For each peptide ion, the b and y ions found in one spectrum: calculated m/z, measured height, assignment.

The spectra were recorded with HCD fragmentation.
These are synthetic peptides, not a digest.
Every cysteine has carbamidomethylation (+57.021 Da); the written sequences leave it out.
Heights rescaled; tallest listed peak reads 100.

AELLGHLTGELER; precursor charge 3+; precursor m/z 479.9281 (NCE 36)
175.119,25 [y1]
201.087,59 [b2]
304.162,5 [y2]
314.171,5 [b3]
409.224,3 [y7^2+]
417.246,16 [y3]
477.754,29 [y8^2+]
506.265,22 [y9^2+]
546.288,4 [y4]
562.807,14 [y10^2+]
603.310,38 [y5]
619.349,9 [y11^2+]
683.870,1 [y12^2+]
704.357,100 [y6]
817.441,86 [y7]
954.500,7 [y8]
1011.522,25 [y9]
1124.606,3 [y10]

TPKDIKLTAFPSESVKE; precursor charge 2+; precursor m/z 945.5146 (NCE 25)
199.108,9 [b2]
276.155,63 [y2]
327.203,19 [b3]
375.224,15 [y3]
442.230,52 [b4]
462.256,22 [y4]
555.314,56 [b5]
591.298,7 [y5]
683.409,23 [b6]
714.890,6 [b13^2+]
758.406,12 [b14^2+]
775.383,100 [y7]
796.493,35 [b7]
807.940,38 [b15^2+]
846.464,76 [y15^2+]
871.988,53 [b16^2+]
894.991,15 [y16^2+]
897.540,20 [b8]
922.452,40 [y8]
968.578,27 [b9]
993.489,30 [y9]
1094.536,39 [y10]
1115.646,63 [b10]
1207.620,34 [y11]
1335.715,30 [y12]
1448.800,13 [y13]
1563.826,9 [y14]
1614.874,8 [b15]

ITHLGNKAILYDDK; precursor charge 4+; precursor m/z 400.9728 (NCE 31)
147.113,37 [y1]
215.139,3 [b2]
262.140,100 [y2]
270.619,2 [y4^2+]
352.198,33 [b3]
377.167,52 [y3]
382.724,8 [b7^2+]
418.243,28 [b8^2+]
462.917,9 [y12^3+]
465.282,4 [b4]
474.785,14 [b9^2+]
496.600,14 [y13^3+]
540.230,77 [y4]
568.801,3 [y10^2+]
625.343,21 [y11^2+]
653.314,58 [y5]
764.441,8 [b7]
766.398,32 [y6]
835.478,15 [b8]
837.435,17 [y7]
948.562,4 [b9]

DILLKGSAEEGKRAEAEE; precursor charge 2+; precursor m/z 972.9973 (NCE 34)
148.060,3 [y1]
229.118,98 [b2]
342.202,100 [b3]
455.286,7 [b4]
640.403,7 [b6]
681.810,7 [y13^2+]
699.391,3 [b13^2+]
704.321,5 [y6]
745.858,42 [y14^2+]
799.431,2 [b15^2+]
802.400,19 [y15^2+]
858.942,16 [y16^2+]
889.437,20 [y8]
899.471,5 [b17^2+]
915.484,6 [y17^2+]
1018.480,14 [y9]
1147.523,9 [y10]
1218.560,13 [y11]
1305.592,13 [y12]
1362.613,62 [y13]
1490.708,18 [y14]

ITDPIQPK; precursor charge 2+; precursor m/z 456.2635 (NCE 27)
215.139,32 [b2]
244.166,15 [y2]
291.684,13 [y5^2+]
330.166,5 [b3]
349.198,4 [y6^2+]
372.224,7 [y3]
427.219,2 [b4]
485.308,4 [y4]
582.361,100 [y5]
697.388,70 [y6]
798.436,54 [y7]

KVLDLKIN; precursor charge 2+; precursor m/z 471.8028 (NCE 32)
133.061,79 [y1]
228.171,36 [b2]
246.145,43 [y2]
341.255,29 [b3]
358.221,7 [y6^2+]
374.240,57 [y3]
456.282,29 [b4]
487.324,64 [y4]
569.366,57 [b5]
602.351,36 [y5]
697.461,64 [b6]
715.435,100 [y6]
814.503,36 [y7]

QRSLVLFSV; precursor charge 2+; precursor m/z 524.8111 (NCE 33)
118.086,15 [y1]
205.118,58 [y2]
285.167,2 [b2]
292.679,2 [b5^2+]
349.221,2 [b6^2+]
352.187,4 [y3]
372.199,1 [b3]
466.272,3 [b8^2+]
485.283,9 [b4]
584.352,52 [b5]
697.436,100 [b6]
844.504,47 [b7]
931.536,9 [b8]

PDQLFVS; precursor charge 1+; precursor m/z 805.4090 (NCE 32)
213.087,16 [b2]
341.146,100 [b3]
454.230,44 [b4]
601.298,29 [b5]
700.366,6 [b6]

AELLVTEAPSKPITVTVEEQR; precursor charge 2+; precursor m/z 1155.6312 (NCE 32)
175.119,6 [y1]
201.087,19 [b2]
303.178,11 [y2]
314.171,60 [b3]
427.255,33 [b4]
432.220,7 [y3]
526.324,12 [b5]
561.263,5 [y4]
627.371,5 [b6]
660.331,4 [y5]
742.409,7 [y13^2+]
756.414,5 [b7]
761.379,10 [y6]
777.928,11 [y14^2+]
827.451,8 [b8]
860.447,3 [y7]
892.973,12 [y16^2+]
942.507,6 [y17^2+]
961.495,6 [y8]
999.049,5 [y18^2+]
1055.591,4 [y19^2+]
1074.579,4 [y9]
1171.632,61 [y10]
1299.727,6 [y11]
1386.759,5 [y12]
1483.812,100 [y13]
1554.849,27 [y14]
1683.891,10 [y15]
1784.939,20 [y16]
1884.007,6 [y17]